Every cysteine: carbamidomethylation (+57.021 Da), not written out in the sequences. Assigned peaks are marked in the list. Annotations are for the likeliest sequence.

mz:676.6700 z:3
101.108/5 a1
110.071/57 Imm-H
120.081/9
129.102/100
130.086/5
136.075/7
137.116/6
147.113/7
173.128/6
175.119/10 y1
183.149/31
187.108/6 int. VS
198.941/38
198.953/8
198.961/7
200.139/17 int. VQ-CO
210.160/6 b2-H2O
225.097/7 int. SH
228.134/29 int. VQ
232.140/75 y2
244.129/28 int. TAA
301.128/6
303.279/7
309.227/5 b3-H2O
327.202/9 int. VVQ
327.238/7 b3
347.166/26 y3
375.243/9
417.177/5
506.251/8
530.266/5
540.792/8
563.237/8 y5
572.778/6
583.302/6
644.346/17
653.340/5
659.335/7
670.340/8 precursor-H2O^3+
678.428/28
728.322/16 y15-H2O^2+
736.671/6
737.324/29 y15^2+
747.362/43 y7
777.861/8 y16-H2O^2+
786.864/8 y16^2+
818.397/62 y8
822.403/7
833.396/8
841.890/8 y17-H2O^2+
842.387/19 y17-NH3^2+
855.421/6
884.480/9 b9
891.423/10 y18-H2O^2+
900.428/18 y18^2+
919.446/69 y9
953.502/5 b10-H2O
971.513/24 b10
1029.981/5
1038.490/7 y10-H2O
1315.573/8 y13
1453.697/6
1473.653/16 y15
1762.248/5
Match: KVVQVSAGDSHTAALTDDGR picked at isotope +1
Chance of being right: 90%
Next best: none
Modified residues: none
Explained intensity: 63%
Cleavages seen: 14 of 19
Protein match: Regulator of chromosome condensation (RCC1, P18754)
Residues: 120-139
Neutral mass: 2026.988 Da (M+1 peak)
Order not fixed by the main ion series: K1-V2, S6-A7, G8-D9, A14-L15, T16-D17

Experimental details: The sample was obtained from Homo sapiens. Sample details: strain: HEK293; material: cells; extract: total proteome; method: SILAC labelling; fraction: 02. These are HCD spectra.